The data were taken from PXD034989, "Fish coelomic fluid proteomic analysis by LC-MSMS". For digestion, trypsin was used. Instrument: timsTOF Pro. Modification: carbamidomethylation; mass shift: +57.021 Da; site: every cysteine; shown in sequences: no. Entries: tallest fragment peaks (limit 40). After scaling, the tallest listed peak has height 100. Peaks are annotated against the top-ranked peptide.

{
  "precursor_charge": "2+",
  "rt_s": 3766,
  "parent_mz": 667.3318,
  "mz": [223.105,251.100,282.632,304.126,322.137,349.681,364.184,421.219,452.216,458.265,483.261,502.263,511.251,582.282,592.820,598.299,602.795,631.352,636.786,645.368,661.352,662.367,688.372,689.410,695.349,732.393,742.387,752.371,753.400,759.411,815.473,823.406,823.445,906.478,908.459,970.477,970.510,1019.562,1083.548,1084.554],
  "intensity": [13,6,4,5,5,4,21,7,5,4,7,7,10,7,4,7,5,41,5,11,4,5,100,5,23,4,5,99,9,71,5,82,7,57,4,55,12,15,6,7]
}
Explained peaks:
223.105	a_2
251.100	b_2
364.184	b_3
421.219	y_3-CH4SO
511.251	b_4
582.282	b_5
598.299	y_4
631.352	y_5-CH4SO
688.372	y_6-CH4SO
695.349	y_5
752.371	y_6
759.411	y_7-CH4SO
823.406	y_7
906.478	y_8-CH4SO
970.477	y_8
1019.562	y_9-CH4SO
1083.548	y_9
1084.554	y_9 isotope
Best match: SYIFAGPIYM(ox)R (99%)
Modifications: oxidation on M10
Chemical formula: C63H92N14O16S
Monoisotopic mass: 1332.6536 Da
Mass error: -3.4 ppm
Matched intensity: 83%
Bonds covered: 6 of 10
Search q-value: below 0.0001
Stretches of unproven order: S1-Y2, I8-R11